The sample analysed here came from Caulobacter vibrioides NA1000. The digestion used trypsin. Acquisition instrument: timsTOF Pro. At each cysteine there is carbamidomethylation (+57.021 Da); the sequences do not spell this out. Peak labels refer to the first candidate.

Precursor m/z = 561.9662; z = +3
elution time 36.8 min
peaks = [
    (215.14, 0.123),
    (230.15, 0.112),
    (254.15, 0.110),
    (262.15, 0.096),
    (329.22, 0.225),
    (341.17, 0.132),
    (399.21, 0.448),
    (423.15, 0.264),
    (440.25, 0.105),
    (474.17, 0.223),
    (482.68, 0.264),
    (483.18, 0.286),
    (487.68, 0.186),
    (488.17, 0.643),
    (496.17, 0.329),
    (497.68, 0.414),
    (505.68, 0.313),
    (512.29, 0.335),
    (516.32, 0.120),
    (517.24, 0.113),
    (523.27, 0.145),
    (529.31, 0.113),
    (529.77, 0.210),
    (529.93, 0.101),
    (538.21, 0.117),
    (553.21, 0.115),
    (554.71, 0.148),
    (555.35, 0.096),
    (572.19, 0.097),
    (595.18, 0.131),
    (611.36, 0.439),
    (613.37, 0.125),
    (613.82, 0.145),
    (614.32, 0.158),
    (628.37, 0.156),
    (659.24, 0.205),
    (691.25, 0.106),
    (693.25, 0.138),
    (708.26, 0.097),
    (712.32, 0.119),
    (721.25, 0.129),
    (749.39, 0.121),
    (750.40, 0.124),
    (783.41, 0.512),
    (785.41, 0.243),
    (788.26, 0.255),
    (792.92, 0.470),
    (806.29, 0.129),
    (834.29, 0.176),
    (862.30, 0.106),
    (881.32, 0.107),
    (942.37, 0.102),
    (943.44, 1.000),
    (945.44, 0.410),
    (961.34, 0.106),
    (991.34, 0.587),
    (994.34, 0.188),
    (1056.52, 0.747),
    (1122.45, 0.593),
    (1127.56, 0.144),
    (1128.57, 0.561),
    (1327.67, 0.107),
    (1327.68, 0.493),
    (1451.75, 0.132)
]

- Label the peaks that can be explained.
  943.44 -> y_8, 1056.52 -> y_9, 783.41 -> y_7, 1327.68 -> y_12, 792.92 -> y_15++, 399.21 -> y_3, 611.36 -> y_5, 512.29 -> y_4, 614.32 -> y_11++ iso1, 628.37 -> b_7, 613.82 -> y_11++, 1127.56 -> y_10, 749.39 -> y_14++, 440.25 -> b_5-H2O, 262.15 -> y_2

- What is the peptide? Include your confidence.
  VSGLTVAICGDVLHSR
Chance of being right: 0.99

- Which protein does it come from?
  Aspartate carbamoyltransferase catalytic subunit (pyrB, Q9A5K4), residues 174 to 189.

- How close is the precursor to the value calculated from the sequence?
  Theoretical m/z 561.9664; mass error -0.4 ppm.

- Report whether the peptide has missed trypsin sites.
  No, none.